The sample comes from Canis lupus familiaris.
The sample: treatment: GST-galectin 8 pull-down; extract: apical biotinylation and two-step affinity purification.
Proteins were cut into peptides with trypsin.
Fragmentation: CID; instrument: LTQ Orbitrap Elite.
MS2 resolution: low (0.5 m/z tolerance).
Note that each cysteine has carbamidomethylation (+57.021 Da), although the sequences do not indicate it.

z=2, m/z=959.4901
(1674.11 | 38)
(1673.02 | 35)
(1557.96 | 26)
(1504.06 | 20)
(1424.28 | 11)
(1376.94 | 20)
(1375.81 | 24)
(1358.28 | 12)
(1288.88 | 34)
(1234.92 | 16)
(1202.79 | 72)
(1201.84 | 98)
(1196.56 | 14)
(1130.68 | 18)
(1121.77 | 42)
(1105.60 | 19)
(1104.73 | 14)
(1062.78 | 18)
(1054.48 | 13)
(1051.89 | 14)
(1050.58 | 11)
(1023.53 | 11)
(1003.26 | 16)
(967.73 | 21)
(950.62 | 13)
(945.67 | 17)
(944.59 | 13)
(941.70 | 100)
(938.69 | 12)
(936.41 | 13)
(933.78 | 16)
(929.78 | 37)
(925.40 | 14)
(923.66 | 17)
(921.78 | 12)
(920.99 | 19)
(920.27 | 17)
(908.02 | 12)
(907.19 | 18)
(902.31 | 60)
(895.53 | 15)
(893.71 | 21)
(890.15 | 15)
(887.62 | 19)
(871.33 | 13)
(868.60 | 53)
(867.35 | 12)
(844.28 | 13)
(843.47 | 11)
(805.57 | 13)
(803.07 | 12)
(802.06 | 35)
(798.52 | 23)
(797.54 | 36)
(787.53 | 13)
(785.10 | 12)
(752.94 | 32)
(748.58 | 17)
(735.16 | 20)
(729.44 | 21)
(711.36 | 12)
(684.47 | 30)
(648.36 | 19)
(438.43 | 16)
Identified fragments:
684.47  y6+
797.54  y7+ or b8-NH3+
802.06  y15++
868.60  y8+
902.31  y17++
923.66  a9+
950.62  prec-H2O++
967.73  y9+
1050.58  b10+
1104.73  y10+
1121.77  b11+
1201.84  y11+
1202.79  y11+ iso1
1234.92  b12+
1288.88  y12+
1375.81  y13+
1376.94  y13+ iso1
1504.06  y14+
1557.96  b15+
1673.02  b16+
1674.11  b16+ iso1
Peptide candidates:
1. DSLVQSSPHVALSHVDAR, probability 0.99
Molecular formula: C81H132N26O28 | Monoisotopic mass: 1916.9704 Da | Mass error: -2.5 ppm | Matched intensity: 48% | Cleavages seen: 13 of 17 | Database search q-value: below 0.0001 | Precursor neutral mass: 1916.966 Da | Stretches of unproven order: S2-L3, S13-V15, A17-R18